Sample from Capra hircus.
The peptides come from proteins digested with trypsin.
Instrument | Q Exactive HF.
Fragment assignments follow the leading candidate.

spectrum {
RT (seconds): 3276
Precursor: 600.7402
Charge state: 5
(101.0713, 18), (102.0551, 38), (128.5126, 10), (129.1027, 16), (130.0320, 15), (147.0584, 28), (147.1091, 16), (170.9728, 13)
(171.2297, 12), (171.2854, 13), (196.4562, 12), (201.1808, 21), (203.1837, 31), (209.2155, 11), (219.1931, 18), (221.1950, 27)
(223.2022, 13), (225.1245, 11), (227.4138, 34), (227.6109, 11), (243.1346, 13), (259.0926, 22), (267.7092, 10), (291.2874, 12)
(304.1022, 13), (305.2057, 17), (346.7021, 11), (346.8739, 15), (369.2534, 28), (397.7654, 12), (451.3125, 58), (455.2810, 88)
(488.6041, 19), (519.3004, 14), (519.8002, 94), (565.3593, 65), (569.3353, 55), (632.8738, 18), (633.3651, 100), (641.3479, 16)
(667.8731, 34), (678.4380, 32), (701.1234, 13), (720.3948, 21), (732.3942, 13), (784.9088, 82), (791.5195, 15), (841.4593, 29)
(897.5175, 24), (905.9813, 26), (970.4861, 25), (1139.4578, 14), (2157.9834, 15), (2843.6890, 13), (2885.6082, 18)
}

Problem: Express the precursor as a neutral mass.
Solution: First m/z − 1.00728, then × 5: 2998.665 Da.

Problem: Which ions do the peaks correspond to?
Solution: y1 +K[iTRAQ8plex] = 451.3125; y2 +N = 565.3593; y3 +I = 678.4380; y4 +I = 791.5195; b1²⁺ +[iTRAQ8plex]-K[iTRAQ8plex] = 369.2534; b2²⁺ +G = 397.7654; b3²⁺ +D = 455.2810; b4²⁺ +E = 519.8002; b5²⁺ +V = 569.3353; b6²⁺ +Q = 633.3651; b7²⁺ +C[Propionamide] = 720.3948; b8²⁺ +E = 784.9088; b9²⁺ +I = 841.4593; b10²⁺ +E = 905.9813; b11²⁺ +E = 970.4861; internal-EE = 259.0926; imm Q = 101.0713; imm E = 102.0551

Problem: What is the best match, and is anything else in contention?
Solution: [iTRAQ8plex]-K[iTRAQ8plex]GDEVQC[Propionamide]EIEELGVIINK[iTRAQ8plex]
Match confidence: good, 90%
Also possible: none

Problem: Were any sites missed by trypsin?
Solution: 1 skipped, after K1.

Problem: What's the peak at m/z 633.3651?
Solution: The peak at m/z 633.3651 is the ion b6²⁺, which here means the first 6 residues (KGDEVQ), charge 2+.

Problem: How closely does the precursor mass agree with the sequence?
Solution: Against the calculated m/z of 600.7428, the error is -4.4 ppm.